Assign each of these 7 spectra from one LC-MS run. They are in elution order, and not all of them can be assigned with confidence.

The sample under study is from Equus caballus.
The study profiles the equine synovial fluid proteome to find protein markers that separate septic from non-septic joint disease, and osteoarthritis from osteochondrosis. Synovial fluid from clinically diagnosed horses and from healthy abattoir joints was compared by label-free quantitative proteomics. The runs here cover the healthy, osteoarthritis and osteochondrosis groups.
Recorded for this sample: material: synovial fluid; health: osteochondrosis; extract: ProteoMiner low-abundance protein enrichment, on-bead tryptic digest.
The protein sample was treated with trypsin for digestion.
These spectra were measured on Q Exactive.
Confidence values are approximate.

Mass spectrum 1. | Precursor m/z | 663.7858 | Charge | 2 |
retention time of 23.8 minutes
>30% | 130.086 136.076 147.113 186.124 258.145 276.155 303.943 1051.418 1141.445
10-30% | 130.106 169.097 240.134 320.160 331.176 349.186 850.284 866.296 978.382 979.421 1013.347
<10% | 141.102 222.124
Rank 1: GKYC[+57.0215]YELDEK plus a sodium ion in place of a proton (+21.982 Da), site not determined
Est. probability: 40%
Also possible: none
Ion assignments: [(130.086, "y1-NH3"), (136.076, "imm. Y"), (147.113, "y1"), (169.097, "b2-NH3"), (186.124, "b2"), (258.145, "y2-H2O"), (276.155, "y2"), (331.176, "b3-H2O"), (349.186, "b3"), (978.382, "y7"), (1051.418, "b8"), (1141.445, "y8")]

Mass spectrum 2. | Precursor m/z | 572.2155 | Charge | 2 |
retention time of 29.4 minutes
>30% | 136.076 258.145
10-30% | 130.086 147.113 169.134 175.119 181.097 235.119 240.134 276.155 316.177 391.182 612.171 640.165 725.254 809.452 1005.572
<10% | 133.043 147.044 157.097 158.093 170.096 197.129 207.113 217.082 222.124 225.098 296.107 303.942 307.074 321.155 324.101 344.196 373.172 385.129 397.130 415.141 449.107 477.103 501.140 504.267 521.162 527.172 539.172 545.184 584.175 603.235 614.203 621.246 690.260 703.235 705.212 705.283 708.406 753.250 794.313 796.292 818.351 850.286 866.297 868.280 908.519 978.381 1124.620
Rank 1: YC[+57.0215]YELDEK + an aluminium ion in place of three protons (+23.958 Da) (site open)
Est. probability: 90%
Also possible: none
Protein: Vitronectin (VTN, F6V881); Residues: 183-190; Species: Equus caballus
Ion assignments: [(130.086, "y1-NH3"), (133.043, "imm. C(cam)"), (136.076, "imm. Y"), (147.113, "y1"), (258.145, "y2-H2O"), (276.155, "y2"), (296.107, "a2"), (324.101, "b2"), (373.172, "y3-H2O"), (391.182, "y3"), (477.103, "int. C[+57.0215]YE[+23.9581]"), (504.267, "y4"), (545.184, "int. YE[+23.9581]LD"), (612.171, "a4"), (640.165, "b4"), (725.254, "a5"), (753.250, "b5"), (868.280, "b6")]

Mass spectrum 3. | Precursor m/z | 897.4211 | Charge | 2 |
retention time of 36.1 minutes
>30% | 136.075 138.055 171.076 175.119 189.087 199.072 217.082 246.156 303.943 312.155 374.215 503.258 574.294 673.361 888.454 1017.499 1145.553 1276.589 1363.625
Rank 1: DTLTSMQESQVAQ[+0.9840]QAR
Est. probability: 70%
Also possible: DTLTSMQESQVAQQ[+0.9840]AR (25%)
The fragments leave the site open.
Protein: Apolipoprotein C-III (APOC3, P0DN28); Residues: 43-58; Species: Equus caballus
Ion assignments under the best match: [(175.119, "y1"), (189.087, "a2"), (199.072, "b2-H2O"), (217.082, "b2"), (246.156, "y2"), (312.155, "b3-H2O"), (374.215, "y3"), (503.258, "y4"), (574.294, "y5"), (673.361, "y6"), (888.454, "y8"), (1017.499, "y9"), (1145.553, "y10"), (1276.589, "y11"), (1363.625, "y12")]

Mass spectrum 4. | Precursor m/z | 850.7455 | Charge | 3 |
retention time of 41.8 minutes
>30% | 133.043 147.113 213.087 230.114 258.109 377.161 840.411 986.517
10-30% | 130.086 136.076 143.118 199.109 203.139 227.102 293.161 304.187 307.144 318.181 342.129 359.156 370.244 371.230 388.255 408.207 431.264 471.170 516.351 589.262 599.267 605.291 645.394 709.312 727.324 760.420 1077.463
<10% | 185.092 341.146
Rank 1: [+57.0215]-AETFTFHADIC[+57.0215]TLPEDEKQIK
Est. probability: 40%
Also possible: none
Ion assignments: [(130.086, "y1-NH3"), (133.043, "imm. C(cam)"), (147.113, "y1"), (199.109, "int. PE-CO"), (227.102, "int. PE"), (230.114, "a2"), (258.109, "b2"), (341.146, "b3-H2O"), (342.129, "int. PED"), (359.156, "b3"), (370.244, "y3-H2O"), (371.230, "y3-NH3"), (388.255, "y3"), (471.170, "int. PEDE"), (516.351, "y4"), (589.262, "b5-H2O"), (599.267, "int. PEDEK"), (645.394, "y5"), (727.324, "int. PEDEKQ"), (760.420, "y6"), (986.517, "y8"), (1077.463, "b9")]

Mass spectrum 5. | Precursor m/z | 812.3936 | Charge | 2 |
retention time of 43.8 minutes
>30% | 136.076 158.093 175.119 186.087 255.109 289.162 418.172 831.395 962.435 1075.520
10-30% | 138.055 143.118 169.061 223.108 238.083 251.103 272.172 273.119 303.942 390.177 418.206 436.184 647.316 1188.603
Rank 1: [+57.0215]-GASYLLMGQVEENR
Est. probability: 65%
Also possible: none
Ion assignments: [(136.076, "imm. Y"), (158.093, "a2"), (175.119, "y1"), (186.087, "b2"), (223.108, "int. SY-CO"), (251.103, "int. SY"), (255.109, "b3-H2O"), (273.119, "b3"), (289.162, "y2"), (418.172, "b4-H2O"), (418.206, "y3"), (436.184, "b4"), (831.395, "y7"), (962.435, "y8"), (1075.520, "y9"), (1188.603, "y10")]

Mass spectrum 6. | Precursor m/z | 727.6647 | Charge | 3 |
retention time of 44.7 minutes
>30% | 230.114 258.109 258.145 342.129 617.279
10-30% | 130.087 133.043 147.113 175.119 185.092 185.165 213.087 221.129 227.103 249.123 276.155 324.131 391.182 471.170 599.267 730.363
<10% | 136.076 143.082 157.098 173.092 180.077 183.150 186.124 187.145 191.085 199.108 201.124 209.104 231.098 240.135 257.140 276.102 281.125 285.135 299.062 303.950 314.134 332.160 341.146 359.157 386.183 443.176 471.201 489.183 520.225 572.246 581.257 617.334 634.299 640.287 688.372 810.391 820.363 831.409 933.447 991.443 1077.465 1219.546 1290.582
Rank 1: [+57.0215]-AETFTFHADIC[+57.0215]TLPEDEK
Est. probability: 70%
Also possible: none
Ion assignments: [(130.087, "y1-NH3"), (133.043, "imm. C(cam)"), (147.113, "y1"), (199.108, "int. PE-CO"), (209.104, "int. HA"), (213.087, "int. ET-H2O"), (221.129, "int. TF-CO"), (227.103, "int. PE"), (230.114, "a2"), (231.098, "int. ET"), (249.123, "int. TF"), (257.140, "int. FH-CO"), (258.109, "b2"), (258.145, "y2-H2O"), (276.155, "y2"), (285.135, "int. FH"), (324.131, "int. HAD"), (341.146, "b3-H2O"), (342.129, "int. PED"), (359.157, "b3"), (386.183, "int. TFH"), (391.182, "y3"), (471.170, "int. PEDE"), (471.201, "int. FHAD"), (520.225, "y4"), (599.267, "y5-H2O"), (617.279, "y5"), (730.363, "y6"), (831.409, "y7"), (991.443, "y8"), (1077.465, "b9"), (1219.546, "y10"), (1290.582, "y11")]

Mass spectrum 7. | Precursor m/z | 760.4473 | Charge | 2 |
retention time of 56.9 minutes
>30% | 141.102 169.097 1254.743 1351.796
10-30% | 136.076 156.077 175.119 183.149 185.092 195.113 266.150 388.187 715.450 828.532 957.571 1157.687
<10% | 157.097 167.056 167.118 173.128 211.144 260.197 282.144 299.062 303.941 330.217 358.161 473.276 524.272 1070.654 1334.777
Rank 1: APPPSIELTNLLVR
Est. probability: 99%
Also possible: none
Protein: Fibronectin (FN1, Q28377); Residues: 1379-1392; Species: Equus caballus
Ion assignments: [(141.102, "a2"), (157.097, "int. PS-CO"), (167.118, "int. PP-CO"), (169.097, "b2"), (175.119, "y1"), (185.092, "int. PS"), (195.113, "int. PP"), (266.150, "b3"), (282.144, "int. PPS"), (524.272, "int. PPSIE"), (715.450, "y6"), (828.532, "y7"), (957.571, "y8"), (1070.654, "y9"), (1157.687, "y10"), (1254.743, "y11"), (1334.777, "y12-NH3"), (1351.796, "y12")]